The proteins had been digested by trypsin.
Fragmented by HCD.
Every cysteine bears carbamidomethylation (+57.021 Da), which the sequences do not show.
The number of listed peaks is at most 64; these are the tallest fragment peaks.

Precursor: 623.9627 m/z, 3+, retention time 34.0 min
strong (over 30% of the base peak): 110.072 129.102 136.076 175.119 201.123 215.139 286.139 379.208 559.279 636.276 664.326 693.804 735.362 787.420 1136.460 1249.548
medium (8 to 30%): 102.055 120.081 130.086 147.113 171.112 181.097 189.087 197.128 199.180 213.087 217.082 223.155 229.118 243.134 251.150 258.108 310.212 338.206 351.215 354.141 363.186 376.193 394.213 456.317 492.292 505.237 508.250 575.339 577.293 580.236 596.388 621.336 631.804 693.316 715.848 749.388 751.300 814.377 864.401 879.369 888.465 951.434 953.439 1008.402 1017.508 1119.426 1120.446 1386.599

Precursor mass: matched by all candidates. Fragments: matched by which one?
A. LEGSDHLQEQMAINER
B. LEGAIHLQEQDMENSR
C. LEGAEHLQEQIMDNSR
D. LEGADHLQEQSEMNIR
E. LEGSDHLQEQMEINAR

Option B. The counts of b and y ions that match are 4 for A, 14 for B, 4 for C, 3 for D and 4 for E.

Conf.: 99%
Fragment matches:
- 102.055: imm. E
- 110.072: imm. H
- 175.119: y1
- 215.139: a2
- 243.134: b2
- 258.108: int. EGA
- 376.193: y3
- 379.208: int. HLQ
- 492.292: int. IHLQ
- 505.237: y4
- 508.250: int. HLQE
- 621.336: b6
- 636.276: y5
- 693.804: y11 2+
- 751.300: y6
- 814.377: y14 2+
- 879.369: y7
- 1008.402: y8
- 1119.426: y9-NH3
- 1136.460: y9
- 1249.548: y10
- 1386.599: y11